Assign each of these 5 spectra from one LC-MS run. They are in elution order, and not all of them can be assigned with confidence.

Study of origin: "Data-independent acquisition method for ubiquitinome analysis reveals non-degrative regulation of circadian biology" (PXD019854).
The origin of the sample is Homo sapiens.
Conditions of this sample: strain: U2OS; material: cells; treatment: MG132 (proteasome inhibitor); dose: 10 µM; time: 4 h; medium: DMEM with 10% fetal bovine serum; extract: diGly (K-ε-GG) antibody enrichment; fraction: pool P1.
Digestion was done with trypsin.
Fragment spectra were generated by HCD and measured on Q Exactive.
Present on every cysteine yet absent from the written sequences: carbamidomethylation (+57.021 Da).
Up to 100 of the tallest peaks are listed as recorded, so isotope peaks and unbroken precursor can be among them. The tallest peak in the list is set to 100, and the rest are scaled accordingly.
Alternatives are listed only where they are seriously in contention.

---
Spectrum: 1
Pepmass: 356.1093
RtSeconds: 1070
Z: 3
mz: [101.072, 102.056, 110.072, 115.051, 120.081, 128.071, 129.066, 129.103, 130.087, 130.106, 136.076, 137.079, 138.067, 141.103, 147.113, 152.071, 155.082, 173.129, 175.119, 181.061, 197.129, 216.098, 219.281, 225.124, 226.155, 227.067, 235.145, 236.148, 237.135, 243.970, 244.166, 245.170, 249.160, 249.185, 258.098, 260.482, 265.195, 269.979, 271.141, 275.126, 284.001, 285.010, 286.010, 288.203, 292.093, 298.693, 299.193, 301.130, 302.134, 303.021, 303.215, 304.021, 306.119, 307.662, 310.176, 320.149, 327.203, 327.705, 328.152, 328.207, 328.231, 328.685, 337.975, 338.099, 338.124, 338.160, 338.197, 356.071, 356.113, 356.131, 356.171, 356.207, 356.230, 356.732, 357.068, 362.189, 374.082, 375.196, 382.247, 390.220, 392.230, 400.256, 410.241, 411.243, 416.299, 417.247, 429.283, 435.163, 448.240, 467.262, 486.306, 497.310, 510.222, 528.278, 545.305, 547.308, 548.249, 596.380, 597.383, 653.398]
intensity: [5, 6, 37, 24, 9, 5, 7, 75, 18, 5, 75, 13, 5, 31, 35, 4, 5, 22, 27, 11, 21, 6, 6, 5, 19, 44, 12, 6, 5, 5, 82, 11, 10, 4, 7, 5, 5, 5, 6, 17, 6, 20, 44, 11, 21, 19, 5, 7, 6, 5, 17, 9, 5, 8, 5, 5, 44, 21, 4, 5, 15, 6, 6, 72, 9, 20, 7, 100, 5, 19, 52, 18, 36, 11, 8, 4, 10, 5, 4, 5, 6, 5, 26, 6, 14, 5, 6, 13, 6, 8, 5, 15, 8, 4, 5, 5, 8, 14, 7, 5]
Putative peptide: unknown

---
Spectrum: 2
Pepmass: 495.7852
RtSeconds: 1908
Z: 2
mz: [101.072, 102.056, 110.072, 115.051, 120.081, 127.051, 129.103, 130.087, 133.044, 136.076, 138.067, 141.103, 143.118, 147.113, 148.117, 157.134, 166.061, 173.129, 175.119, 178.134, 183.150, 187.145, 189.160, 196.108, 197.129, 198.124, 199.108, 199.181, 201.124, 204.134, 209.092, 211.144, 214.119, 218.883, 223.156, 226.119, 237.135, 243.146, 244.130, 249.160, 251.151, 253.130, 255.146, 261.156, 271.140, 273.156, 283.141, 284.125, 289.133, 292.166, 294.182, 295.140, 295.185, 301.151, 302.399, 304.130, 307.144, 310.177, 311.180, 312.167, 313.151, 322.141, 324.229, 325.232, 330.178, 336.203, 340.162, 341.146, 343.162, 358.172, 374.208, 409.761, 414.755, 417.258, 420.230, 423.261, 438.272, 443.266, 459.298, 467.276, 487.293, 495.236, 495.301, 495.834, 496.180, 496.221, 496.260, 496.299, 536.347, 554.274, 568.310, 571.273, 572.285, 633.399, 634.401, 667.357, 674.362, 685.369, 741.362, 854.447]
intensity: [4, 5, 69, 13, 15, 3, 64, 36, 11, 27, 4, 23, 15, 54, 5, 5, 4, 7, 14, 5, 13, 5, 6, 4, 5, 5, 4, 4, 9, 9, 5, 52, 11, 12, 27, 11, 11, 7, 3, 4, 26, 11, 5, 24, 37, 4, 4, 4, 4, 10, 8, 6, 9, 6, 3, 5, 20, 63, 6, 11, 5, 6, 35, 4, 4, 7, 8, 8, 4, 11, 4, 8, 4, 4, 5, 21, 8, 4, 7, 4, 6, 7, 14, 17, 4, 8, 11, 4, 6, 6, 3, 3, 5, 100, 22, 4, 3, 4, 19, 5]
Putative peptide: DK[GG]PLIYK
Probability: 95%
Alternatives: n/a
Mass error: +1.3 ppm; Order taken from the database: none
Annotated peaks:
129.103  y1-H2O
130.087  y1-NH3
136.076  imm(Y)
147.113  y1
148.117  y1 13C
292.166  y2-H2O
310.177  y2
311.180  y2 13C
324.229  PLI internal
325.232  PLI internal 13C
330.178  a2
340.162  b2-H2O
341.146  b2-NH3
358.172  b2
423.261  y3
438.272  y6^2
487.293  PLIY internal
536.347  y4
568.310  b4
633.399  y5
634.401  y5 13C
Another precursor seems to contribute: HLGYTLCK (2+), giving b2 251.151, y2 307.144, y3 420.230, b5 572.285, b6 685.369, y6 741.362, y7 854.447

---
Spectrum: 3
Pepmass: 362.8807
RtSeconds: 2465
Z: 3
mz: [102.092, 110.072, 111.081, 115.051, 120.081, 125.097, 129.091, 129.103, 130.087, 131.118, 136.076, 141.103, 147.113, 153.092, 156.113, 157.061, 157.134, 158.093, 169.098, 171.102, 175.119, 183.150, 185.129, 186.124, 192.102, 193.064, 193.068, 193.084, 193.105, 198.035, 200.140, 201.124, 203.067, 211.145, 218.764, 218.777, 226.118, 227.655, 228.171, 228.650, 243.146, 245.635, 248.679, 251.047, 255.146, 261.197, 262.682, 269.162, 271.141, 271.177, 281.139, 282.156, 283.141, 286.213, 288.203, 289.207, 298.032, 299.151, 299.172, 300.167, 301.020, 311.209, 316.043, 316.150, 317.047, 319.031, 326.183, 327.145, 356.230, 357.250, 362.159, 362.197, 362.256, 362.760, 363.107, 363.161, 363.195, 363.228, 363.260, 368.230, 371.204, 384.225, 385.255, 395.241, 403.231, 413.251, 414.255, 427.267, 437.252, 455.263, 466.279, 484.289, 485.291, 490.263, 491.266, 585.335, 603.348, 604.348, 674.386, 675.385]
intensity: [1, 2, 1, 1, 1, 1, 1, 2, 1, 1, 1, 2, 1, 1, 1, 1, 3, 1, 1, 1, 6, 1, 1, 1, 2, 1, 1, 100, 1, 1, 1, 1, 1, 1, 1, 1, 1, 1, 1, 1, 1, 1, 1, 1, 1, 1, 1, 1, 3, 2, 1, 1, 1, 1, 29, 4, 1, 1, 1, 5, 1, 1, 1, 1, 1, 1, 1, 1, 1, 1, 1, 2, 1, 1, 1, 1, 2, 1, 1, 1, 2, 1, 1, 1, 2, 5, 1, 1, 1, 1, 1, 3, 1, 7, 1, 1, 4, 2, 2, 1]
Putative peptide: GK[GG]IAISDIR
Probability: 99%
Alternatives: n/a
Mass error: +0.9 ppm; Order taken from the database: G1-K2
Annotated peaks:
158.093  y1-NH3
175.119  y1
245.635  y4^2
271.177  y2-NH3
282.156  b2-H2O
283.141  b2-NH3
288.203  y2
289.207  y2 13C
300.167  b2
316.150  ISD internal
385.255  a3
395.241  b3-H2O
403.231  y3
413.251  b3
414.255  b3 13C
427.267  K[GG]IA internal
466.279  b4-H2O
484.289  b4
485.291  b4 13C
490.263  y4
491.266  y4 13C
585.335  y5-H2O
603.348  y5
604.348  y5 13C
674.386  y6
675.385  y6 13C

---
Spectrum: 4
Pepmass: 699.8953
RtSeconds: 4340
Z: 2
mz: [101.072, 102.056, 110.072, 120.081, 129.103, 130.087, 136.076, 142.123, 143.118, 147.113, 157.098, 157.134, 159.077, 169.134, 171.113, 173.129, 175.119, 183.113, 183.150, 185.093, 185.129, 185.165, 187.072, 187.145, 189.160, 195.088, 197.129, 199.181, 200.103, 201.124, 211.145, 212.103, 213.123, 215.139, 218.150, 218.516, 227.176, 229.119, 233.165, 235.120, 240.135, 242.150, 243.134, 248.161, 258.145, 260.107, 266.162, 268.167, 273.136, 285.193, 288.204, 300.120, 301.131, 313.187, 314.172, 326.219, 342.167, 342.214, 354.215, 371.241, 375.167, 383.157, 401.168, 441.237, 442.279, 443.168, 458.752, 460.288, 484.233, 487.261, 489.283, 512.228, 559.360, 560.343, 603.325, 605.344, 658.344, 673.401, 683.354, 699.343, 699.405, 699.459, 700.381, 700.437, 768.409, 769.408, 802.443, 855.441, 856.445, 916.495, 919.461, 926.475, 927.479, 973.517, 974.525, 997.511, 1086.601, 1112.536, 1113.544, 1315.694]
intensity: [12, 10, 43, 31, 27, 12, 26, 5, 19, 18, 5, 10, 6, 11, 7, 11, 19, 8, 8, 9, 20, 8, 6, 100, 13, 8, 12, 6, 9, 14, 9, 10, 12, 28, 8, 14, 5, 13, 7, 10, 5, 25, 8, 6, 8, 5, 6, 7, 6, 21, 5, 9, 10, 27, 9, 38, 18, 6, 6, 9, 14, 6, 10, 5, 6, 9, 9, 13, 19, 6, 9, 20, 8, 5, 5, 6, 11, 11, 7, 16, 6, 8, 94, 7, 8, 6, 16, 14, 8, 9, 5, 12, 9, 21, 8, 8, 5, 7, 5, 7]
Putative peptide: IAGAIGPCVSLNVK
Probability: 95%
Alternatives: n/a
Mass error: +4.3 ppm; Order taken from the database: I1-A2, P7-V9, L11-V13
Annotated peaks:
129.103  y1-H2O
130.087  y1-NH3
147.113  y1
157.134  a2
185.129  b2
242.150  b3
285.193  a4
313.187  b4
342.214  y3-H2O
458.752  y8^2
487.261  y9^2
560.343  y5
916.495  y8
926.475  b10
927.479  b10 13C
973.517  y9
974.525  y9 13C
1086.601  y10

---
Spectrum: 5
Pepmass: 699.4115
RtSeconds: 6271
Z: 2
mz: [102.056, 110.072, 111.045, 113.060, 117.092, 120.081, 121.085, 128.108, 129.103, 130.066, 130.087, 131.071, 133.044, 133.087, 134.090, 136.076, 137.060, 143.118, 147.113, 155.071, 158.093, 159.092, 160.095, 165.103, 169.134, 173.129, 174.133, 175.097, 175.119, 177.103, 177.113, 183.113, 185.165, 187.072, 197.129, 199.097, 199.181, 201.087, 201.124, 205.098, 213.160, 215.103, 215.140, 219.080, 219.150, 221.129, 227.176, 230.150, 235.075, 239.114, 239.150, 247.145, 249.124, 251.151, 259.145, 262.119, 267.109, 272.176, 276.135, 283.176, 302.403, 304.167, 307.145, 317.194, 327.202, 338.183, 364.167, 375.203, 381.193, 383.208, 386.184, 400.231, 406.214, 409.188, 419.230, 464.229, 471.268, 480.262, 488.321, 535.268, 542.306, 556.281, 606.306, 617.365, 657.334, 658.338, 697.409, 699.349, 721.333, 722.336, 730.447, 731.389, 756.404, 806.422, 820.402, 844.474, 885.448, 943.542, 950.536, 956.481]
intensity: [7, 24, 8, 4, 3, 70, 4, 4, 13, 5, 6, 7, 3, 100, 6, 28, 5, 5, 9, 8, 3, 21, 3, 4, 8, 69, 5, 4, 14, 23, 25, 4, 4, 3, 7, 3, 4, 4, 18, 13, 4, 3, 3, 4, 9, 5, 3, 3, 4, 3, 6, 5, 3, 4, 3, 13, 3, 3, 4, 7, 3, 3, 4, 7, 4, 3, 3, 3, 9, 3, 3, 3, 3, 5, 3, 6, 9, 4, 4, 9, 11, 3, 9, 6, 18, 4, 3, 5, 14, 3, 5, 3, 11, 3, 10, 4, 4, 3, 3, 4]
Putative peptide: no reliable match